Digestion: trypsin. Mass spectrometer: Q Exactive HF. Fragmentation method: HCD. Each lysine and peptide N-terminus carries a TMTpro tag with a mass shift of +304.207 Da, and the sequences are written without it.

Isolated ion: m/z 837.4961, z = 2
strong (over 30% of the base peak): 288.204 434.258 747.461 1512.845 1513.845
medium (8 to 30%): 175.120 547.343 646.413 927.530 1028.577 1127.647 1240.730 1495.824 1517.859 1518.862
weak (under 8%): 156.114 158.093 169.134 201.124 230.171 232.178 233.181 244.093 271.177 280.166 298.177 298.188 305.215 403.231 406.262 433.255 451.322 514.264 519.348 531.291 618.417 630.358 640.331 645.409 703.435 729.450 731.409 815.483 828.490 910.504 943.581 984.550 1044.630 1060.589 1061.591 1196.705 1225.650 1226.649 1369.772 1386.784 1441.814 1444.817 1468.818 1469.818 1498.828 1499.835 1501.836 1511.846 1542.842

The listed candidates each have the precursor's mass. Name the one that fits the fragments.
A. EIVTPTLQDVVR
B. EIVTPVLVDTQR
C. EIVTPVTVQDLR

EIVTPVTVQDLR, labeled C. Compare the matched b and y ions: 10 for A, 12 for B and 17 for C.

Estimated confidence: 99%
Fragment matches:
288.204	y2
434.258	b1
747.461	b4
927.530	y8
547.343	b2
646.413	b3
1240.730	y11
175.120	y1
1127.647	y10
1028.577	y9
729.450	b4-H2O
943.581	b6
406.262	a1
271.177	y2-NH3
305.215	whole tag
280.166	internal-VTP-H2O
158.093	y1-NH3
519.348	a2
298.177	internal-VTP
1386.784	b10
640.331	internal-PVTVQD
1044.630	b7
403.231	y3
731.409	y6
630.358	y5
244.093	internal-QD
618.417	a3
531.291	y4
514.264	y4-NH3
910.504	y8-NH3
201.124	internal-VT
828.490	precursor-H2O^2